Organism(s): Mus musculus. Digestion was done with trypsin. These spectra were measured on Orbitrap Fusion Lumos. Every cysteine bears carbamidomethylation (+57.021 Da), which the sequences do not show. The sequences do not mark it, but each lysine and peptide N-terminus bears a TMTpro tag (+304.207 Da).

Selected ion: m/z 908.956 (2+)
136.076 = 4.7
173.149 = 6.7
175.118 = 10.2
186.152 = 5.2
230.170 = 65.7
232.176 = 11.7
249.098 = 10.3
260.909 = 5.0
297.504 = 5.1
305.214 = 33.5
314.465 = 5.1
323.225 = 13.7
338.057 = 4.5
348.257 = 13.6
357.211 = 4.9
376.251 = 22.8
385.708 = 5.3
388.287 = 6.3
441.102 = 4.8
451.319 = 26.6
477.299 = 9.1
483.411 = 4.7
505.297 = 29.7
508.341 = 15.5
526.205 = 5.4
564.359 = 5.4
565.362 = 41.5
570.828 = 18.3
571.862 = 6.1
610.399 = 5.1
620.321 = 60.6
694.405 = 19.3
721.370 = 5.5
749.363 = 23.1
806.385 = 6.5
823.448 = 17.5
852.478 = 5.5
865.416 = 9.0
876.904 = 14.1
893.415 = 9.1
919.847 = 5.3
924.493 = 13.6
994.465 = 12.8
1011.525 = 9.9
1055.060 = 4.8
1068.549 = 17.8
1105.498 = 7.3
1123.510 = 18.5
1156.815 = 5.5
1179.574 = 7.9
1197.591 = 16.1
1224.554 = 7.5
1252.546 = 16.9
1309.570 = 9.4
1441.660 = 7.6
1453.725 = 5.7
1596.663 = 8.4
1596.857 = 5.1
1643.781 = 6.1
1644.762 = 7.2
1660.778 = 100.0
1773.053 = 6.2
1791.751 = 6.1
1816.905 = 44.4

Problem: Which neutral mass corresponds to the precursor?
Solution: 1815.897 Da, the result of (m/z minus 1.00728) times 2.

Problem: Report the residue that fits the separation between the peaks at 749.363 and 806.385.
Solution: That is a gap of 57.022, so it matches glycine (G) (residue mass 57.021).

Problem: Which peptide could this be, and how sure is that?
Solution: AEDEGSTEEGGK - secure

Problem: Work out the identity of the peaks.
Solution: 305.214 whole tag; 348.257 a(1); 376.251 b(1); 451.319 y(1); 477.299 a(2); 505.297 b(2); 508.341 y(2); 565.362 y(3); 620.321 b(3); 694.405 y(4); 721.370 a(4); 749.363 b(4); 806.385 b(5); 823.448 y(5); 865.416 a(6); 893.415 b(6); 924.493 y(6); 994.465 b(7); 1011.525 y(7); 1068.549 y(8); 1105.498 b(8)-H2O; 1123.510 b(8); 1179.574 y(9)-H2O; 1197.591 y(9); 1224.554 a(9); 1252.546 b(9); 1309.570 b(10); 1441.660 y(11); 1816.905 p

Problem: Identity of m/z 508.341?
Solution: Ion y(2) is the peak at m/z 508.341: the last 2 residues (GK), charge 1+.

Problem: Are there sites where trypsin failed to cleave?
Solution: No site was missed.

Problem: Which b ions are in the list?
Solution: b1, b2, b3, b4, b5, b6, b7, b8, b9 and b10.

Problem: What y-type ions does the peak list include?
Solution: y1, y2, y3, y4, y5, y6, y7, y8, y9 and y11.